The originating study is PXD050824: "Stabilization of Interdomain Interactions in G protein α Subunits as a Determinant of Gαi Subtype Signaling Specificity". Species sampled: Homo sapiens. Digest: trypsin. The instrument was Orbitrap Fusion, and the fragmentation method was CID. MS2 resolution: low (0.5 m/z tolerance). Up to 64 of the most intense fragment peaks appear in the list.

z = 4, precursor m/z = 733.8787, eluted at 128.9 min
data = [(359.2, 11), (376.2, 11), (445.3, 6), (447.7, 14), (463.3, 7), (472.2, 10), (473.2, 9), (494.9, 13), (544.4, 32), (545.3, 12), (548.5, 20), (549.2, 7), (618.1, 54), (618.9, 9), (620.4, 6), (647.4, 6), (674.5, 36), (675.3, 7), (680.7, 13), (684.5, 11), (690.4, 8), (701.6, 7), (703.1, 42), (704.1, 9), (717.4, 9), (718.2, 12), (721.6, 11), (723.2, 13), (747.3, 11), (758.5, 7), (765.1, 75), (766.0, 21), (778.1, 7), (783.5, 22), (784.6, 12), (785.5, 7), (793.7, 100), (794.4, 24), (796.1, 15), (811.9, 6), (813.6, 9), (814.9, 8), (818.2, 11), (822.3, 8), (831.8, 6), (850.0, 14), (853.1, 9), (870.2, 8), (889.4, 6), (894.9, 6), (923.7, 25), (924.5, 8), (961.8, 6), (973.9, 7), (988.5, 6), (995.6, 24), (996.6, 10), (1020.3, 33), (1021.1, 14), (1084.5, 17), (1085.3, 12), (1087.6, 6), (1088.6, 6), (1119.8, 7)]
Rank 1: [TMT6plex]-C[Carbamidomethyl]LAAEDVVFIGPDTHAIQAM[Oxidation]GDK[TMT6plex] (confidence 99%)
Modified residues: a TMT 6/10/11-plex tag on the N-terminus, carbamidomethylation on C1, oxidation on M20 and a TMT 6/10/11-plex tag on K23 | Error: -0.7 ppm | Explained intensity: 52% | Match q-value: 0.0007 | Measured neutral mass: 2931.486 Da | Residues whose order the peaks leave open: C1-D6, P12-I17, G21-D22
Fragment matches: y1 at 376.2, y3 at 548.5, y6++ at 447.7, y12++ at 765.1, y13++ at 793.7, y14++ at 850.0, y15++ at 923.7, b6 at 889.4, b7 at 988.5, b8 at 1087.6, b8++ at 544.4, b9++ at 618.1, b10++ at 674.5, b11++ at 703.1, b17++ at 1020.3, b18++ at 1084.5, b19++ at 1119.8, y1-NH3 at 359.2